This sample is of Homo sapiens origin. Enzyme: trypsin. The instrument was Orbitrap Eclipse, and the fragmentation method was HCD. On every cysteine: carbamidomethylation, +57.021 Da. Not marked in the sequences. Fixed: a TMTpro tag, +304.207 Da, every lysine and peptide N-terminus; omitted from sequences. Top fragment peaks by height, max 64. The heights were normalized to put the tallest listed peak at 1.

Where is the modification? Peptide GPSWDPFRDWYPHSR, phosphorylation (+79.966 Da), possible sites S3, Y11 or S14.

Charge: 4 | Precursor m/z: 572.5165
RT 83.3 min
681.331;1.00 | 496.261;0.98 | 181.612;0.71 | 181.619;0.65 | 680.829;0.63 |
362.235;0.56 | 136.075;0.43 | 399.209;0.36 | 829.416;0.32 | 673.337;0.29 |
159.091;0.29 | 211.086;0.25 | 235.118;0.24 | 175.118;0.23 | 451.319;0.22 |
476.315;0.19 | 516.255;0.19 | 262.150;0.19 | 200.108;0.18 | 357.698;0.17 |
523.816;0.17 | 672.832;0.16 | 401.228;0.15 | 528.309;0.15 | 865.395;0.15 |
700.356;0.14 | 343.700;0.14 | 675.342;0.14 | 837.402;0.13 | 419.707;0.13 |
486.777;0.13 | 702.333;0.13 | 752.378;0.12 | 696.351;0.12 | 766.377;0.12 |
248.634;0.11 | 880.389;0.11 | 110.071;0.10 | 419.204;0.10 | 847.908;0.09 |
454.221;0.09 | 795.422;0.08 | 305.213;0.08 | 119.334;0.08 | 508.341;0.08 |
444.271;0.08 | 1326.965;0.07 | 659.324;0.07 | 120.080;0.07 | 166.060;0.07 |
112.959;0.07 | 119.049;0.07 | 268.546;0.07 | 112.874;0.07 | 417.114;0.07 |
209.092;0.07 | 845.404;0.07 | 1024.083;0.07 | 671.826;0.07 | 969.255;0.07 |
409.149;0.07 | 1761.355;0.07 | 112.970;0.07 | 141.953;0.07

Site = S3; peptide = GPS(ph)WDPFRDWYPHSR. The evidence from y10(3+) at 454.221, y5 at 659.324 and y10(2+) at 680.829 fits S3 and not Y11. S3 fits y3 at 399.209, y4 at 496.261 and y10(2+) at 680.829; the alternative, S14, fails to.

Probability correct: 0.99
Peaks accounted for: 175.118 (y1 +R); 262.150 (y2 +S); 399.209 (y3 +H); 200.108 (y3(2+)); 496.261 (y4 +P); 248.634 (y4(2+)); 659.324 (y5 +Y); 845.404 (y6 +W); 680.829 (y10(2+)); 454.221 (y10(3+)); 362.235 (b1 +G); 671.826 (y10-H2O(2+)); 528.309 (b3-H3PO4); 829.416 (b5-H3PO4); 672.832 (b9-H3PO4(2+)); 235.118 (int. PH); 401.228 (int. PFR); 419.204 (int. FRD); 516.255 (int. DPFR); 702.333 (int. PFRDW); 865.395 (int. PFRDWY); 110.071 (imm H); 120.080 (imm F); 136.075 (imm Y); 159.091 (imm W); 305.213 (whole tag); 681.331 (y10(2+) 13C)